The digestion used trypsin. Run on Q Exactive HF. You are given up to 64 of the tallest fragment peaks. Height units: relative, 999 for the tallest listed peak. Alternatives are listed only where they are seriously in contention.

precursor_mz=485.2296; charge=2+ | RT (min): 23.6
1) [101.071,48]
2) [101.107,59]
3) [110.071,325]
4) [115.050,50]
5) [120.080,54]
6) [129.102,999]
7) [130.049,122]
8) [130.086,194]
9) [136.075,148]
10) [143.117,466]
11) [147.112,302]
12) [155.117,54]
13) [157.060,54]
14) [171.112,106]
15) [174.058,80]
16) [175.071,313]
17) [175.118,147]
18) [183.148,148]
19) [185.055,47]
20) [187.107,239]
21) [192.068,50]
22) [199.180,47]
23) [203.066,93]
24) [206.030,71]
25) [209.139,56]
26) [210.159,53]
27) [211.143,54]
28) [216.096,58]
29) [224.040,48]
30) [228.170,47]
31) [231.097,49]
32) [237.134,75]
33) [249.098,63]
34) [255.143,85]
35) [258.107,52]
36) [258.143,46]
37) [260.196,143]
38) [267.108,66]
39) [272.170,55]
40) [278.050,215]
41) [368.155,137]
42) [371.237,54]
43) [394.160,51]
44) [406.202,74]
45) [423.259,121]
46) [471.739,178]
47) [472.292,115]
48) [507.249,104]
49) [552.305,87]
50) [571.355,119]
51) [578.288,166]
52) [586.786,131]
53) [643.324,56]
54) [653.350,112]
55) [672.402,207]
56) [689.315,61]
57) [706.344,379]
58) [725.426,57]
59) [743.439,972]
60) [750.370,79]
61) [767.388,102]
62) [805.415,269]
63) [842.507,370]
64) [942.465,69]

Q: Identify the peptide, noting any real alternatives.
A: DSNTEYLK, high

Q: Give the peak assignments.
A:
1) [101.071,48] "unassigned"
2) [101.107,59] "immonium K"
3) [110.071,325] "unassigned"
4) [115.050,50] "unassigned"
5) [120.080,54] "unassigned"
6) [129.102,999] "y1-H2O"
7) [130.049,122] "unassigned"
8) [130.086,194] "y1-NH3"
9) [136.075,148] "immonium Y"
10) [143.117,466] "unassigned"
11) [147.112,302] "y1"
12) [155.117,54] "unassigned"
13) [157.060,54] "unassigned"
14) [171.112,106] "unassigned"
15) [174.058,80] "unassigned"
16) [175.071,313] "a2"
17) [175.118,147] "unassigned"
18) [183.148,148] "unassigned"
19) [185.055,47] "b2-H2O"
20) [187.107,239] "unassigned"
21) [192.068,50] "unassigned"
22) [199.180,47] "unassigned"
23) [203.066,93] "b2"
24) [206.030,71] "unassigned"
25) [209.139,56] "unassigned"
26) [210.159,53] "unassigned"
27) [211.143,54] "unassigned"
28) [216.096,58] "unassigned"
29) [224.040,48] "unassigned"
30) [228.170,47] "unassigned"
31) [231.097,49] "unassigned"
32) [237.134,75] "unassigned"
33) [249.098,63] "unassigned"
34) [255.143,85] "unassigned"
35) [258.107,52] "unassigned"
36) [258.143,46] "unassigned"
37) [260.196,143] "y2"
38) [267.108,66] "unassigned"
39) [272.170,55] "unassigned"
40) [278.050,215] "unassigned"
41) [368.155,137] "unassigned"
42) [371.237,54] "unassigned"
43) [394.160,51] "unassigned"
44) [406.202,74] "unassigned"
45) [423.259,121] "y3"
46) [471.739,178] "unassigned"
47) [472.292,115] "unassigned"
48) [507.249,104] "unassigned"
49) [552.305,87] "y4"
50) [571.355,119] "unassigned"
51) [578.288,166] "unassigned"
52) [586.786,131] "unassigned"
53) [643.324,56] "unassigned"
54) [653.350,112] "y5"
55) [672.402,207] "unassigned"
56) [689.315,61] "unassigned"
57) [706.344,379] "unassigned"
58) [725.426,57] "unassigned"
59) [743.439,972] "unassigned"
60) [750.370,79] "y6-NH3"
61) [767.388,102] "y6"
62) [805.415,269] "unassigned"
63) [842.507,370] "unassigned"
64) [942.465,69] "unassigned"
Looks chimeric with: GLITEHVQATGSSR, 3+, precursor 485.92. Ions: b2 171.112, y1 175.118, y4 406.202, y5 507.249, y6 578.288, y7 706.344, y8 805.415